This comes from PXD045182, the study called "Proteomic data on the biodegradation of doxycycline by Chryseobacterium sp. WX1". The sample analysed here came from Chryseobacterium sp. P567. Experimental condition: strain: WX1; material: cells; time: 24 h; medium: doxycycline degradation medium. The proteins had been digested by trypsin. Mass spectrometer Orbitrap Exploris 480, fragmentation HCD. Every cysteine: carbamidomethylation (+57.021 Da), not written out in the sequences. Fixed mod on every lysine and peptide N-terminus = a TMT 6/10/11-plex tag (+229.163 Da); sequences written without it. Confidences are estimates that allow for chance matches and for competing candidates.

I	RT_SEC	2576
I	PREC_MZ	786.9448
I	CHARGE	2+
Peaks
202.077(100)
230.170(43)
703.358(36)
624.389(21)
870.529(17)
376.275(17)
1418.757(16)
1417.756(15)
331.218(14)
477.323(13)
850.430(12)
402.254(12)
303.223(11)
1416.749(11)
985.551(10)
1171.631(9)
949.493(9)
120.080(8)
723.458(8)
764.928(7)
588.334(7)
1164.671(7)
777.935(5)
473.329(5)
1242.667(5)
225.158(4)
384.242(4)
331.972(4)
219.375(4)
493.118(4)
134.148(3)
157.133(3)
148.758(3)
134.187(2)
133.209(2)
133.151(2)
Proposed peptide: TAWDFVFTK - 0.99
Mods: only the fixed ones | Elemental formula: C71[13C]8H115N13[15N]2O18 | Calculated monoisotopic mass: 1571.8754 Da | Share of listed intensity explained: 57% | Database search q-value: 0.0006 | Source protein: T9SS type A sorting domain-containing protein (EU348_08870, A0A411DLN1) | Order not shown by the fragments: none
Labelled peaks:
120.080	immonium F
230.170	whole tag
303.223	a1
331.218	b1
376.275	y1
384.242	b2-18
402.254	b2
477.323	y2
588.334	b3
624.389	y3
703.358	b4
723.458	y4
777.935	p-18^2+
850.430	b5
870.529	y5
949.493	b6
985.551	y6
1171.631	y7
1242.667	y8